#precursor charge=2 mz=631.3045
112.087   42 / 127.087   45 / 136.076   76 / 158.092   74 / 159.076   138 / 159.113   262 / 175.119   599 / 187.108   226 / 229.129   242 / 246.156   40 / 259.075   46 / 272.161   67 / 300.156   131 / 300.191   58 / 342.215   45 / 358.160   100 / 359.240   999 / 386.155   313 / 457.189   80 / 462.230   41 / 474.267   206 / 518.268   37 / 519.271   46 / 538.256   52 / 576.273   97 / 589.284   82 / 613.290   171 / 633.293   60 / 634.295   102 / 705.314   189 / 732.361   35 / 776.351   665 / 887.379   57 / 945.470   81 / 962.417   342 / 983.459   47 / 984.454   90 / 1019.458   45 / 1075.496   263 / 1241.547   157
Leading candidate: SVLE(+57.02)AENSAER
Probability correct: 90%
Modified residues: carbamidomethylation on E4
Formula: C50H84N16O22
Precursor error: -0.1 ppm
Explained intensity: 50%
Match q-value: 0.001
Source protein: Small ribosomal subunit protein bS1 (rpsA, Q9HZ71)
Organism: Pseudomonas aeruginosa
Precursor neutral mass: 1260.594 Da
Annotated peaks: y(7) at 776.351, y(1) at 175.119, y(8) at 962.417, y(9) at 1075.496, a(2) at 159.113, b(2) at 187.108, y(6) at 705.314, internal SA at 159.076, internal LE(+57.02) at 300.156, y(5) at 576.273, y(1)-NH3 at 158.092, internal LE(+57.02)-CO at 272.161, b(3) at 300.191, y(9)++ at 538.256, imm(R-NH3) at 112.087, y(4) at 462.230

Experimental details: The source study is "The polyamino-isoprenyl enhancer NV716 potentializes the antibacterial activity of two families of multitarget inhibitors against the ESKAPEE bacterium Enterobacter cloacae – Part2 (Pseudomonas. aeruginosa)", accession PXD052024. The origin of the sample is Pseudomonas aeruginosa BWHPSA046. Experimental condition: strain: PAO1; material: total cell lysate; extract: streptavidin enrichment of desthiobiotin-clicked proteins. The protease used was trypsin. The mass spectrometer used for acquisition was Q Exactive Plus. Where isotope peaks gave a fragment's charge, it was converted to its singly charged m/z.